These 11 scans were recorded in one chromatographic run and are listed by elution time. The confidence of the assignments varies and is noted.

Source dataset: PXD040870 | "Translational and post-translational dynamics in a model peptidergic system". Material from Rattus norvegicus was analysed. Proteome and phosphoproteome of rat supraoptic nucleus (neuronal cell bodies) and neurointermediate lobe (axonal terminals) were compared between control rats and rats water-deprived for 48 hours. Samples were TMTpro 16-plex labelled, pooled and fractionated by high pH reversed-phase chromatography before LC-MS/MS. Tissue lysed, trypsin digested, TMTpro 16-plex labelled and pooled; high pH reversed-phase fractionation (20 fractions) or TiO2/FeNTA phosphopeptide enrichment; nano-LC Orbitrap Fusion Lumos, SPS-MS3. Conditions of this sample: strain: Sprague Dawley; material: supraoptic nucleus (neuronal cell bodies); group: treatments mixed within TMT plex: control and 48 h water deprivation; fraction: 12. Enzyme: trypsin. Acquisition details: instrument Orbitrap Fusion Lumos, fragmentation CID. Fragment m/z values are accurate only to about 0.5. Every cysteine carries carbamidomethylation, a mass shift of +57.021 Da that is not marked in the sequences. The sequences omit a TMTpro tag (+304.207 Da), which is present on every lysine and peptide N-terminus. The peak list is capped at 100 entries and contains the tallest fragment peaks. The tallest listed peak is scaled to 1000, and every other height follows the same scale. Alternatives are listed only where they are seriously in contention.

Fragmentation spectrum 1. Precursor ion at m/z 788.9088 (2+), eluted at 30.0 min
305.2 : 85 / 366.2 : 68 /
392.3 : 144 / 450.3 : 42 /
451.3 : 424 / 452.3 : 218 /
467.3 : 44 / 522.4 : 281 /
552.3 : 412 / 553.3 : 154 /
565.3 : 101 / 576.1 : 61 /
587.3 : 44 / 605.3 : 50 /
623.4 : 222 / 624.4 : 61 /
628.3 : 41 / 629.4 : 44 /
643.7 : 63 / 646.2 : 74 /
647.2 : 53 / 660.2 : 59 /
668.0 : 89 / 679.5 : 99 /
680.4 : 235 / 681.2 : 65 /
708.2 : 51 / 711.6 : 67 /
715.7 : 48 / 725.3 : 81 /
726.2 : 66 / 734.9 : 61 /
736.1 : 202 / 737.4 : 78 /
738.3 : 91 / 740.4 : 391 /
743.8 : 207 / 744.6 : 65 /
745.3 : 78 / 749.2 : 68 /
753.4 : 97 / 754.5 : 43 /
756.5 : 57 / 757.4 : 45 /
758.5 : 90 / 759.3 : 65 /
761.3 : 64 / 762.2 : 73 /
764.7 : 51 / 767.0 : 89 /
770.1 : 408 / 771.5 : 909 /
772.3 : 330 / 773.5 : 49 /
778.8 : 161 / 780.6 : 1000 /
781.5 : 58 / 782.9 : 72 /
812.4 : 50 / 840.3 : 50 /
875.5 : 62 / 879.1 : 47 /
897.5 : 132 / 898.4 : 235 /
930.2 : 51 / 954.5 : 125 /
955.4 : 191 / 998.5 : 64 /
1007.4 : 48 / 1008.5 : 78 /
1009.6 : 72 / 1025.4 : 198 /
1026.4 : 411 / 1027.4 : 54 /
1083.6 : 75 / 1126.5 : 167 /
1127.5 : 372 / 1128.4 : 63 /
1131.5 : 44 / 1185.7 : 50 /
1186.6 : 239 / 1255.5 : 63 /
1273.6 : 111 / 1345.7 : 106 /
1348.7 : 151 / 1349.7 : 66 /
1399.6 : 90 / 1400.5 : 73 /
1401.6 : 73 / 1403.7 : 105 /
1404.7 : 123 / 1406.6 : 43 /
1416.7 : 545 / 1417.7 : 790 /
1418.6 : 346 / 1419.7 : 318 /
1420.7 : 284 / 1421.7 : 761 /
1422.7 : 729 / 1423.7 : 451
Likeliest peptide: SCQCNATK (0.99)
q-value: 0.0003; From protein: Sulfate transporter (Slc26a2, O70531)
Peak labels:
392.3: b1+
451.3: y1+
552.3: b2+ or y2+
623.4: y3+
624.4: y3+ iso1
680.4: b3+
681.2: b3+ iso1
737.4: y4+
812.4: a4+
840.3: b4+
897.5: y5+
954.5: b5+
1007.4: b6-H2O+
1025.4: b6+
1126.5: b7+
1185.7: y7+

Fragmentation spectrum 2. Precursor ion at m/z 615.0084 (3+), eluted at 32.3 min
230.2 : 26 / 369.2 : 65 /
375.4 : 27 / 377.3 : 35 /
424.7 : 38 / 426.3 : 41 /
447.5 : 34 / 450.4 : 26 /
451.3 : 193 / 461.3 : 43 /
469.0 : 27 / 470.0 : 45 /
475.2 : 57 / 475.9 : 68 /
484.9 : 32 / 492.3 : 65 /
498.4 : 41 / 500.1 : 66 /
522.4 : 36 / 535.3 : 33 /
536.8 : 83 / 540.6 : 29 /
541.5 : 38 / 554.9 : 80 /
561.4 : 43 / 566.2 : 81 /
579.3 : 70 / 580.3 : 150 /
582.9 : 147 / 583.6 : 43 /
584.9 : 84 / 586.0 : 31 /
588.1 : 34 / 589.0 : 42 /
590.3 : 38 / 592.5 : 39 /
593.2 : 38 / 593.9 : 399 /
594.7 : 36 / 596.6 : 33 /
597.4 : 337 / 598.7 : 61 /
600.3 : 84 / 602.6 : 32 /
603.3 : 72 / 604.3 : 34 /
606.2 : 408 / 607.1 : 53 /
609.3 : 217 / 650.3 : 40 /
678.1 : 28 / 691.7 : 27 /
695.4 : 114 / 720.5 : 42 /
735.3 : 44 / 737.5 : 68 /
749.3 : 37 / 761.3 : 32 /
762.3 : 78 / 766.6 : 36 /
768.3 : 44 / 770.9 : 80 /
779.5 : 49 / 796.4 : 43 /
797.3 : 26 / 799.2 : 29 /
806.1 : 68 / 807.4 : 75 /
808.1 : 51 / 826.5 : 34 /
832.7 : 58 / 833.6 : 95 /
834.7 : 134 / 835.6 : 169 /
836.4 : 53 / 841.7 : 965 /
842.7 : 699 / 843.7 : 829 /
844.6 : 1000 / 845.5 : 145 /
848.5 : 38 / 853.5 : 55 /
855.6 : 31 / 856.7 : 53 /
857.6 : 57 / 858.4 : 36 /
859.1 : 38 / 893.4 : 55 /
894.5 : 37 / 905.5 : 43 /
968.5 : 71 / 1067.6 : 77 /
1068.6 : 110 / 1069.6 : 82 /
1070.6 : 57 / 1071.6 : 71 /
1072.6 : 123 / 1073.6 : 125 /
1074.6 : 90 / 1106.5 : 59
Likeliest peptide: KNSGLNCGTQR (0.90)
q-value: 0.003; From protein: Nuclear transcription factor, X-box binding 1 (Nfx1, A0ABK0M1C8)
Peak labels:
461.3: y4+
554.9: b5++
609.3: precursor-H2O+++
735.3: y6+
737.5: b1+
770.9: b9++
833.6: b2-H2O+
834.7: b10++ or b2-NH3+
848.5: y7+
905.5: y8+
1106.5: y10+

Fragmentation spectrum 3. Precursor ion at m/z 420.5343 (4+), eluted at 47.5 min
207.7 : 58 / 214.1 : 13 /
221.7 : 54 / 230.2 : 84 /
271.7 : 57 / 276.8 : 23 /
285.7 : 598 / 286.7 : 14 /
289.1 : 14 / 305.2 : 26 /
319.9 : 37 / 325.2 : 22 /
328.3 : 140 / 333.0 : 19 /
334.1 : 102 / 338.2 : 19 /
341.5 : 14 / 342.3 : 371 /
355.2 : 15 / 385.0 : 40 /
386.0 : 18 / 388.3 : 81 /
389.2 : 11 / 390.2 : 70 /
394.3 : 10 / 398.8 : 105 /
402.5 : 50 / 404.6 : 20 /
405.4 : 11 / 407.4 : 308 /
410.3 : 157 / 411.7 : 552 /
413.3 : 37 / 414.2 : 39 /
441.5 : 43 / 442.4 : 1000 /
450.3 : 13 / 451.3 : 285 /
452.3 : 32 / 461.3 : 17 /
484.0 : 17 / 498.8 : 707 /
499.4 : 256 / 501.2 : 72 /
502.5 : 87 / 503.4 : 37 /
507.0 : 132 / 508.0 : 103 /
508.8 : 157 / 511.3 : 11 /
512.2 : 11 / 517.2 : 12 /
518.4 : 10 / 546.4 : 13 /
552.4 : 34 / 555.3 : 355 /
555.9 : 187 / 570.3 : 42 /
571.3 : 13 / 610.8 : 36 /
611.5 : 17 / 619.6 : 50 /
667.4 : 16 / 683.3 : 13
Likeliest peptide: HLGALKK (0.55)
Peak labels:
221.7: b1++
342.3: b4++
398.8: b5++
410.3: b6+++
414.2: a1+
442.4: b1+ or y2++
451.3: y1+
452.3: y1+ iso1
498.8: y3++
555.3: b2+
619.6: y6++

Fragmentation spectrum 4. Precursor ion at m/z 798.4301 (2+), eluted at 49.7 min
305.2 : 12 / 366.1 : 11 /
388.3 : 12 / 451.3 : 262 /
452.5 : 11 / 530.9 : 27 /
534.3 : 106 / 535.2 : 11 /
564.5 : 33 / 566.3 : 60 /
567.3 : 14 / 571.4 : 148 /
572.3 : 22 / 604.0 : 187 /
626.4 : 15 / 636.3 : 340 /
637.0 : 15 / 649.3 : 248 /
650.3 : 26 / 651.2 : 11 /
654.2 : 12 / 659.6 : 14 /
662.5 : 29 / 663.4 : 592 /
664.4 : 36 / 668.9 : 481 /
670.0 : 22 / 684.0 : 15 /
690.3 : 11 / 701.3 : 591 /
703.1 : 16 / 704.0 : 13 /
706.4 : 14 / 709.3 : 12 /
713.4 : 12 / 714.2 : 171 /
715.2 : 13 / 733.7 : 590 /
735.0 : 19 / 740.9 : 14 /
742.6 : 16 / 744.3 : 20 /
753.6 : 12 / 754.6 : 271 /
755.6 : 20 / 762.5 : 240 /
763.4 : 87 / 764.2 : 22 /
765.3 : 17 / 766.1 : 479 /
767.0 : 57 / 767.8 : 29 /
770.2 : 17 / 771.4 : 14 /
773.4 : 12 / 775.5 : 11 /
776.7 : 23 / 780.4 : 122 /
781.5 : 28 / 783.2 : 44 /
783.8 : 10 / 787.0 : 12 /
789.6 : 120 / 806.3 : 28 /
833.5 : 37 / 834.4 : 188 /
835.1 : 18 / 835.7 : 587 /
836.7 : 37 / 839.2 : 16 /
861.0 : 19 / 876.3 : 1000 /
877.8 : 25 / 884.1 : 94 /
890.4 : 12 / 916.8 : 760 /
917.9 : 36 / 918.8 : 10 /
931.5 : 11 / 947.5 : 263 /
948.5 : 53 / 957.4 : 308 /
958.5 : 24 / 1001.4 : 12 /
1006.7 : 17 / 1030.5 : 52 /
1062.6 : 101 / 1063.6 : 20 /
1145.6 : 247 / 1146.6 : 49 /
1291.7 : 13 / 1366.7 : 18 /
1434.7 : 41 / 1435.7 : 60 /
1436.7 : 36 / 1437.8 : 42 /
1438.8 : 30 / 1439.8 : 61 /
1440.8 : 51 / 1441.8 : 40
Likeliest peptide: GGDDGGAPVDK (0.99)
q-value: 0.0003; From protein: WD repeat-containing protein 81 (Wdr81, D4A929)
Peak labels:
451.3: y1+
452.5: y1+ iso1
534.3: b3+
535.2: b3+ iso1
566.3: y2+
567.3: y2+ iso1
649.3: b4+
650.3: b4+ iso1
762.5: y4+
763.4: b6+
789.6: precursor-H2O++
806.3: a7+
833.5: y5+
834.4: b7+
947.5: y7+
948.5: y7+ iso1
1030.5: b9+
1062.6: y8+
1063.6: y8+ iso1
1145.6: b10+
1146.6: b10+ iso1

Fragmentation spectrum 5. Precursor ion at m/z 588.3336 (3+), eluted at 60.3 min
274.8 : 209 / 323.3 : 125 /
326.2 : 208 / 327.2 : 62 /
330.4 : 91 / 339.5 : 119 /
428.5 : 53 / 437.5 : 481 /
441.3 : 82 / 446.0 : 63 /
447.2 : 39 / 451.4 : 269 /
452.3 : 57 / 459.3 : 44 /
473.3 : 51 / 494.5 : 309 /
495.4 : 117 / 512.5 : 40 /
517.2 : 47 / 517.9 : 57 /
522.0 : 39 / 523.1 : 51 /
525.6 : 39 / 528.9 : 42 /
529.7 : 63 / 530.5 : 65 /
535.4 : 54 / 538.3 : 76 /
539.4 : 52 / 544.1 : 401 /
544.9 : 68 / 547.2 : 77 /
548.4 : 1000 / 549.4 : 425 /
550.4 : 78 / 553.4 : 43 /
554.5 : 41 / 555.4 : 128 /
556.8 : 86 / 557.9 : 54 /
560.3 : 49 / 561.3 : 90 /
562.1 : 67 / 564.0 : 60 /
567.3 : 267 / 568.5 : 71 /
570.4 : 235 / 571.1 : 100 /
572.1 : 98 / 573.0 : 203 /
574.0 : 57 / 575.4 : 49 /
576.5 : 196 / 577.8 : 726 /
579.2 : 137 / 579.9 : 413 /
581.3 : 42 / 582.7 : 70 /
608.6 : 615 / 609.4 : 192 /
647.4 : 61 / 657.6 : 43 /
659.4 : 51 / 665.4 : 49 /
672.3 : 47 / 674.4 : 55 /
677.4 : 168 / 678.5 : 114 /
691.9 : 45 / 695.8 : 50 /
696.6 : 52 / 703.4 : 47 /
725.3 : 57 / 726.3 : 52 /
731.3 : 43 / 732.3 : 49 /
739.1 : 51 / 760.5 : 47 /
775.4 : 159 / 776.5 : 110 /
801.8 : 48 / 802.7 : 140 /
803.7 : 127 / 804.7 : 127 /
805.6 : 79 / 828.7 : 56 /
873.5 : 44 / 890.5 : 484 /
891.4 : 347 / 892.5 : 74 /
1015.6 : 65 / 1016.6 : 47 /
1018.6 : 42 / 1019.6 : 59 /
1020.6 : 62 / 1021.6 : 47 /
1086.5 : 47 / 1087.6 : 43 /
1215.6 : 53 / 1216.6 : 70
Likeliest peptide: AAEAQDPVEPK (0.99)
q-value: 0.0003; From protein: G/T mismatch-specific thymine DNA glycosylase (Tdg, A0A096MK32)
Peak labels:
274.8: y2++
339.5: y3++
437.5: y5++
451.4: y1+
452.3: y1+ iso1
494.5: b7++
544.1: b8++
548.4: y2+
549.4: y2+ iso1
608.6: b9++
647.4: b4+
677.4: y3+
775.4: b5+
890.5: b6+
891.4: b6+ iso1
1086.5: b8+
1215.6: b9+

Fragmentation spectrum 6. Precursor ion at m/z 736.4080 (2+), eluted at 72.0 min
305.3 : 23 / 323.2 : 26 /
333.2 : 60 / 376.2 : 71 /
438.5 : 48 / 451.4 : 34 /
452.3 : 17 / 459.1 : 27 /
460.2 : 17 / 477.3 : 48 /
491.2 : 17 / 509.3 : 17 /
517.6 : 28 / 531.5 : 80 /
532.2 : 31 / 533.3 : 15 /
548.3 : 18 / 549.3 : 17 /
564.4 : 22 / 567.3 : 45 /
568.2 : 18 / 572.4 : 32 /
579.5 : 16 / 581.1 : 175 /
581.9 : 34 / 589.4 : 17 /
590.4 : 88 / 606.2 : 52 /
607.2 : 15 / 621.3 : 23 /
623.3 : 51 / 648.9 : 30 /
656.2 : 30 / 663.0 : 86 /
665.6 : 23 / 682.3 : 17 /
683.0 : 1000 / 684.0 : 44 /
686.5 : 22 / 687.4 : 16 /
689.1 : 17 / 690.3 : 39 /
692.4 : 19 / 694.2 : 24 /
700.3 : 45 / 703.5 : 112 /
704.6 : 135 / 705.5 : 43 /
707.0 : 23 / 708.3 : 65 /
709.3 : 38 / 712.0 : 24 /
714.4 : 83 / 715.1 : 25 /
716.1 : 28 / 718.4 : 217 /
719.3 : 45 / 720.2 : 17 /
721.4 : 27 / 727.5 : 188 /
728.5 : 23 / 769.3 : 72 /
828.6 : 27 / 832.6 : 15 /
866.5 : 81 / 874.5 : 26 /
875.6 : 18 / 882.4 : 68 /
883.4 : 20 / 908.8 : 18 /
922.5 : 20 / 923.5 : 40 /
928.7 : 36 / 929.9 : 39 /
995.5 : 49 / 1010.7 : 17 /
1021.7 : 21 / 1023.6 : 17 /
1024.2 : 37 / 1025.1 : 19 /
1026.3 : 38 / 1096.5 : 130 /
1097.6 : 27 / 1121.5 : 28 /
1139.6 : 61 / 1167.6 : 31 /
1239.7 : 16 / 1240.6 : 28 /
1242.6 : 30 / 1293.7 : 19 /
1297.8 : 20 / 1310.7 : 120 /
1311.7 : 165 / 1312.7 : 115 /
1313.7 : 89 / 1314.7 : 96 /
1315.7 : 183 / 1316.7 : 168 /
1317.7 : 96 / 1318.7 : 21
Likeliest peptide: ATILYGSETGR (0.99)
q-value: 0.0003; From protein: Nitric oxide synthase 3 (Nos3, Q62600)
Peak labels:
333.2: y3+
376.2: b1+
477.3: b2+
572.4: b3-H2O+
590.4: b3+
606.2: y6+
607.2: y6+ iso1
703.5: b4+
727.5: precursor-H2O++
769.3: y7+
866.5: b5+
882.4: y8+
883.4: y8+ iso1
923.5: b6+
995.5: y9+
1096.5: y10+
1097.6: y10+ iso1
1121.5: b8-H2O+
1139.6: b8+
1240.6: b9+
1297.8: b10+

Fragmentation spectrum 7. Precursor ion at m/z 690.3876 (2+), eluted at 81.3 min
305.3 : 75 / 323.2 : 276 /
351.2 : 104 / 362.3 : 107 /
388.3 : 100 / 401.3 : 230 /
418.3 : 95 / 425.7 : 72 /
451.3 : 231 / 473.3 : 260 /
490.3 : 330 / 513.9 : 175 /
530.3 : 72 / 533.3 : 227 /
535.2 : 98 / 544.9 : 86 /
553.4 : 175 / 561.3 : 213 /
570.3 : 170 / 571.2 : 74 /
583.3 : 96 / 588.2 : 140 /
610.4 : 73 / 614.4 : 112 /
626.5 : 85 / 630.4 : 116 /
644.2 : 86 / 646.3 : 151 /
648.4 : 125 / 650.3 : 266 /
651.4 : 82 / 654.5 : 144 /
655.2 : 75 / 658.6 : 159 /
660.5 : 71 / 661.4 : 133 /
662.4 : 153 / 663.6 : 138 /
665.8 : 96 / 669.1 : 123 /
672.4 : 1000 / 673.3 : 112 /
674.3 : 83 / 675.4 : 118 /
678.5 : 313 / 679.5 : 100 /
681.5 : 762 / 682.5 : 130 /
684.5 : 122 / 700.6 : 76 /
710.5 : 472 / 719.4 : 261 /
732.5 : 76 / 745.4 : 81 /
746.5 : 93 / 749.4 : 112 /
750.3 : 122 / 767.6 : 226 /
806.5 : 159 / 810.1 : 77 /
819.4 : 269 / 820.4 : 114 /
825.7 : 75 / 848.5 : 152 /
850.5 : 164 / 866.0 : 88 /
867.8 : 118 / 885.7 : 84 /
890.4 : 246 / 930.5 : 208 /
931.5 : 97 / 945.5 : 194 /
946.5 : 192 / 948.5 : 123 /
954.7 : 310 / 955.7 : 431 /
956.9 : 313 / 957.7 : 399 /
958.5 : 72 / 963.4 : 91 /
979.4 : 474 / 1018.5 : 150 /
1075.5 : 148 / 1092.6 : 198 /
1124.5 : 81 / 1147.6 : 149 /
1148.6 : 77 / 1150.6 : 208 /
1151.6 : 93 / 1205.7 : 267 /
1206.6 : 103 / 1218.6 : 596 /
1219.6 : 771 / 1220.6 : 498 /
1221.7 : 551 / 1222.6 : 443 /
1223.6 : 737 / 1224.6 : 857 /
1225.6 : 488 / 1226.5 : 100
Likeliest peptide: GQASAMELLR (0.99)
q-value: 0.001; From protein: Solute carrier family 22 member 6 (Slc22a6, O35956)
Peak labels:
362.3: b1+
401.3: y3+
473.3: b2-NH3+
490.3: b2+
530.3: y4+
533.3: a3+
561.3: b3+
630.4: b4-H2O+
648.4: b4+
661.4: y5+
681.5: precursor-H2O++
719.4: b5+
732.5: y6+
819.4: y7+
820.4: y7+ iso1
850.5: b6+
890.4: y8+
979.4: b7+
1018.5: y9+
1075.5: b8-NH3+
1092.6: b8+
1205.7: b9+
1206.6: b9+ iso1

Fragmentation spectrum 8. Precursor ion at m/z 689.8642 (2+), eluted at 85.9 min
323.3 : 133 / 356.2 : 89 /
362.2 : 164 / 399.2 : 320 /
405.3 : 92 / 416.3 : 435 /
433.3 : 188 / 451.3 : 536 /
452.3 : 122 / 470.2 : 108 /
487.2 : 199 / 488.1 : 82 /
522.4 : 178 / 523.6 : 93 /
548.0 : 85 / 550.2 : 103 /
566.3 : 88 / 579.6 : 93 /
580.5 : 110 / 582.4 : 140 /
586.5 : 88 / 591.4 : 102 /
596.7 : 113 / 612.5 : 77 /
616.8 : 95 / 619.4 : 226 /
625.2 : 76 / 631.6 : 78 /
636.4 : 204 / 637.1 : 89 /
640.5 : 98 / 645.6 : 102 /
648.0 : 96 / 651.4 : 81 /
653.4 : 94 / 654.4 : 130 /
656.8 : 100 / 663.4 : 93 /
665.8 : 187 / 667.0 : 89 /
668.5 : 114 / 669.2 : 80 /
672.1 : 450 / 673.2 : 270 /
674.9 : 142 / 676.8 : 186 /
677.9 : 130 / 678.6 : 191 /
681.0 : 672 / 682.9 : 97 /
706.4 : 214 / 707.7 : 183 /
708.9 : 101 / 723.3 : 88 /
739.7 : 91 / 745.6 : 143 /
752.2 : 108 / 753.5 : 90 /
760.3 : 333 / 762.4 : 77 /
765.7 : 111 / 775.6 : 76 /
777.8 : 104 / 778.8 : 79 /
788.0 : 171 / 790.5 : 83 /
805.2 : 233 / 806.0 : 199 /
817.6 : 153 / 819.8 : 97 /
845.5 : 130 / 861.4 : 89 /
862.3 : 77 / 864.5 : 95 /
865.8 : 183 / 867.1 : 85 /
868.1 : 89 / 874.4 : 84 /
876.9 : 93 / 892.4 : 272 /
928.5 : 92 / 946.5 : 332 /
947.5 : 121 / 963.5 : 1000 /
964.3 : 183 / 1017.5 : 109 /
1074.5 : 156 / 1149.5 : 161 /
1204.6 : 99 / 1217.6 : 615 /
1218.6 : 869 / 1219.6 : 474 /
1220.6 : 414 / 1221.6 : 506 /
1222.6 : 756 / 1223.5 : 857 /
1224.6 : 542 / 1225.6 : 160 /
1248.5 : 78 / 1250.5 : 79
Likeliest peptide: GAWSWAPGSR (0.99)
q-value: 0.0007; From protein: E3 ubiquitin-protein ligase RNF181 (Rnf181, Q6AXU4)
Peak labels:
362.2: b1+
405.3: a2+
416.3: y4+
433.3: b2+
470.2: y5-NH3+
487.2: y5+
488.1: y5+ iso1
591.4: a3+
619.4: b3+
681.0: precursor-H2O++
706.4: b4+
760.3: y7+
874.4: b5-H2O+
892.4: b5+
946.5: y8+
947.5: y8+ iso1
963.5: b6+
964.3: b6+ iso1
1017.5: y9+
1204.6: b9+

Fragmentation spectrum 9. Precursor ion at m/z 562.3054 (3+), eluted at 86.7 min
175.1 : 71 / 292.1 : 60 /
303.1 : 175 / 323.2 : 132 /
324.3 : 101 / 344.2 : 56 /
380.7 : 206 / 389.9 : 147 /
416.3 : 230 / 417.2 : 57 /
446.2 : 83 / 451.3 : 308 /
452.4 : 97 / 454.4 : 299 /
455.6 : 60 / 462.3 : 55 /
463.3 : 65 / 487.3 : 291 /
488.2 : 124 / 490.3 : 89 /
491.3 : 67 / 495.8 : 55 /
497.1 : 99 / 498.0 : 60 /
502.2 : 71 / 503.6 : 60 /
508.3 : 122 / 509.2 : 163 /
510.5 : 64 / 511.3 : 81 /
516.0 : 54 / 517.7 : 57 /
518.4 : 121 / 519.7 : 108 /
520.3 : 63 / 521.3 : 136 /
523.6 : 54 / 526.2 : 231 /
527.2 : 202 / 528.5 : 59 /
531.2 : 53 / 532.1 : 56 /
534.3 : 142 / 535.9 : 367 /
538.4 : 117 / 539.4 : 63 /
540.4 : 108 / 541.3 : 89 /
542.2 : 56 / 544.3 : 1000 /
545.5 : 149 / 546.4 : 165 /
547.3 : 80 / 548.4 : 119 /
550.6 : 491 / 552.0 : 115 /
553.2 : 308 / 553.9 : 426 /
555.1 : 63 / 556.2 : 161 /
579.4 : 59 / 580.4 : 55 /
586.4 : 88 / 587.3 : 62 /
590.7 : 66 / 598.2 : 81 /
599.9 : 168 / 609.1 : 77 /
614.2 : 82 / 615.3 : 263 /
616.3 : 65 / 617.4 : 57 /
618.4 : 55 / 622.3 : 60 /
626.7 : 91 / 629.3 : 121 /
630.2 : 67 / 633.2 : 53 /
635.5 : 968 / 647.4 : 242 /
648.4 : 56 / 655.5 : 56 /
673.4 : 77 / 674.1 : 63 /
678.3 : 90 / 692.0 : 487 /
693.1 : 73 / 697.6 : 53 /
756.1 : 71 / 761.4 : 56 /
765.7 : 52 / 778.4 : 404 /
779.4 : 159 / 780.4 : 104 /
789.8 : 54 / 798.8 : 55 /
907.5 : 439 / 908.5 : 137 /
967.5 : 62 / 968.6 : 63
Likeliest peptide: QLTMEYQALQR (0.99)
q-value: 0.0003; From protein: Janus kinase and microtubule interacting protein 3 (Jakmip3, D3ZXX4)
Peak labels:
175.1: y1+
303.1: y2+
389.9: y6++
416.3: y3+
417.2: y3+ iso1
454.4: y7++ or b5++
487.3: y4+
488.2: y4+ iso1
518.4: a2+
535.9: b6++
546.4: b2+
547.3: b2+ iso1
599.9: b7++
615.3: y5+
616.3: y5+ iso1
629.3: b3-H2O+
635.5: b8++
647.4: b3+
648.4: b3+ iso1
692.0: b9++
778.4: y6+ or b4+
907.5: b5+ or y7+

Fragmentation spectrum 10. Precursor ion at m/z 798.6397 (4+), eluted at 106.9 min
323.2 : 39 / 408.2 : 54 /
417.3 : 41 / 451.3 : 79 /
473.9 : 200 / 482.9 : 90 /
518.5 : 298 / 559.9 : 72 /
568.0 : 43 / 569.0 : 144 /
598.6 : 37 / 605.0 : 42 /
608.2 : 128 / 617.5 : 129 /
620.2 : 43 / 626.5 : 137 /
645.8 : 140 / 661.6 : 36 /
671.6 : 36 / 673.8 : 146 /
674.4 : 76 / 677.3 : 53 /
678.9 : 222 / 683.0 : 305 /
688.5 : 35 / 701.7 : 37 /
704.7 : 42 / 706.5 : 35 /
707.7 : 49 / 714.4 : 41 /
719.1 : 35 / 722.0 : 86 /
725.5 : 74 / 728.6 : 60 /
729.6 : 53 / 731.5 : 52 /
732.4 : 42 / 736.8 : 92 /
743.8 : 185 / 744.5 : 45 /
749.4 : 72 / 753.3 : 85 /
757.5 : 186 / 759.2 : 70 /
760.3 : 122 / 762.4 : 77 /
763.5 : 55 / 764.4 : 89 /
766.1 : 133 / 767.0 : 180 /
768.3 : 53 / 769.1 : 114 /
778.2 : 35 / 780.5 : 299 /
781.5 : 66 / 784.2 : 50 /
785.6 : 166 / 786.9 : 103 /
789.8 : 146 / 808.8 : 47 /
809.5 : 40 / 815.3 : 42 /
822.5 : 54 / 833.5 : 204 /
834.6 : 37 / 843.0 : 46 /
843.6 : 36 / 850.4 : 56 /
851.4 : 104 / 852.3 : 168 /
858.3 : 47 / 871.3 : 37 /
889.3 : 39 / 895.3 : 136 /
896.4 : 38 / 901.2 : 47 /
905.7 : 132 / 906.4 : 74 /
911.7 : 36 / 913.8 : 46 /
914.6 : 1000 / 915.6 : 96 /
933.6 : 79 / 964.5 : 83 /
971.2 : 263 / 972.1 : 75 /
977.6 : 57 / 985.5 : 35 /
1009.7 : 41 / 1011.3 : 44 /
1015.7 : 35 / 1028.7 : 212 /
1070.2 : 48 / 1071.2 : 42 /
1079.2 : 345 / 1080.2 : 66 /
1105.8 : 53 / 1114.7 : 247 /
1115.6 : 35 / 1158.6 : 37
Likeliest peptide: SLGDSSLATDLPSAKEDFEEDNNE (0.99)
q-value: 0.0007; From protein: Ankyrin 2 (Ank2, A0A0G2KAS9)
Peak labels:
620.2: y5+
677.3: b4+
683.0: b11++
749.4: y6+
764.4: b5+
766.1: b13-H2O++
786.9: y10++
833.5: b6-H2O+
834.6: b6-H2O+ iso1
851.4: b6+
914.6: y13++
964.5: b7+
971.2: y14++
1011.3: y8+
1028.7: y15++
1079.2: y16++
1114.7: y17++

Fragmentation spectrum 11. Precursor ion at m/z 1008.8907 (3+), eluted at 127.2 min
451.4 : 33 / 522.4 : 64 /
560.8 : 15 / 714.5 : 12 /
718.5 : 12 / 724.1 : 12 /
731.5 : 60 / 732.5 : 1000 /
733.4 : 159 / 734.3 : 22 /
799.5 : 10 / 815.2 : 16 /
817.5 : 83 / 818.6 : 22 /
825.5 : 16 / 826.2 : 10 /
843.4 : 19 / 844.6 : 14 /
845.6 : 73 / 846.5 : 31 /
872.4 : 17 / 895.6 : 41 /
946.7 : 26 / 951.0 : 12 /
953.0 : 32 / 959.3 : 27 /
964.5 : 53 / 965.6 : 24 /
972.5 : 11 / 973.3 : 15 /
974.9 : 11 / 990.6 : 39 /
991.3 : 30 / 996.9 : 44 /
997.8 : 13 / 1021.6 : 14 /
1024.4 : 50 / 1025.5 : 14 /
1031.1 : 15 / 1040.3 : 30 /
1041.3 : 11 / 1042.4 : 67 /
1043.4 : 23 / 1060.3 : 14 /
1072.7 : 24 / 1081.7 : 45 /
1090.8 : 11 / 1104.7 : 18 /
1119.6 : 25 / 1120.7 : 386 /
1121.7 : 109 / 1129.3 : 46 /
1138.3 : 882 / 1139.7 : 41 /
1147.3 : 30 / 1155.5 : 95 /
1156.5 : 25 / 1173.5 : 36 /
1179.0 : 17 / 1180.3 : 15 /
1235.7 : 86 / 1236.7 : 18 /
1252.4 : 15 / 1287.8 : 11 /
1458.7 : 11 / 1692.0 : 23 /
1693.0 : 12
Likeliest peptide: AIQTVFGVDPDMIQDGSTIPIAK (0.99)
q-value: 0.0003; From protein: Beta-Ala-His dipeptidase (Cndp1, Q66HG3)
Peak labels:
451.4: y1+
522.4: y2+
732.5: y4+
733.4: y4+ iso1
817.5: b5+
818.6: b5+ iso1
845.6: y5+
895.6: y14++
946.7: y6+
953.0: y15++
964.5: b6+
965.6: b6+ iso1
1040.3: b17++
1072.7: y8-H2O+
1081.7: b18-H2O++
1120.7: b8+
1121.7: b8+ iso1
1138.3: b19-H2O++
1147.3: b19++
1235.7: b9+
1236.7: b9+ iso1
1692.0: b13+